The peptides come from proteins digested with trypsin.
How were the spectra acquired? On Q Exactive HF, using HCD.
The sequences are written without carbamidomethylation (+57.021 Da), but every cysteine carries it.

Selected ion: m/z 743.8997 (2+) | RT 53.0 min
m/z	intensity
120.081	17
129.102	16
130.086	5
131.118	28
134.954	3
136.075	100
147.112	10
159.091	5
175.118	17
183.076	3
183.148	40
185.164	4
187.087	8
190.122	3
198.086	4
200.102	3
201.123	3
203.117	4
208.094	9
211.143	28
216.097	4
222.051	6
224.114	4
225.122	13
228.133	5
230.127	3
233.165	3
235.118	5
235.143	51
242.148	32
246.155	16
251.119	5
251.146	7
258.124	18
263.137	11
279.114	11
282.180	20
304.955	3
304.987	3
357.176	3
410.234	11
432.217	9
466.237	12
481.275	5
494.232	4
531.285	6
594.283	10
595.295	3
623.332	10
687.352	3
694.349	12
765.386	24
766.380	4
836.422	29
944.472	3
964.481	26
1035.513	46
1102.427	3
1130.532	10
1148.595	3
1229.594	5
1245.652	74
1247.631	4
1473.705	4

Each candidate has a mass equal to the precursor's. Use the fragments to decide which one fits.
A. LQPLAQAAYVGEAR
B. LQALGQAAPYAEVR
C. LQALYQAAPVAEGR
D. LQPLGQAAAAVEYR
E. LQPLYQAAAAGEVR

LQPLAQAAYVGEAR, labeled A.

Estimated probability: 0.99
Identified fragments: 175.12 y1, 246.16 y2, 432.22 y4, 531.29 y5, 694.35 y6, 765.39 y7, 836.42 y8, 964.48 y9, 1035.51 y10, 1148.60 y11, 1245.65 y12, 623.33 y12++, 687.35 y13++, 242.15 b2, 225.12 b2-NH3, 183.15 internal PL-CO, 200.10 internal AQ, 211.14 internal PL, 235.14 internal YV-CO, 263.14 internal YV, 282.18 internal PLA, 357.18 internal VGEA, 481.28 internal PLAQA, 136.08 Y immonium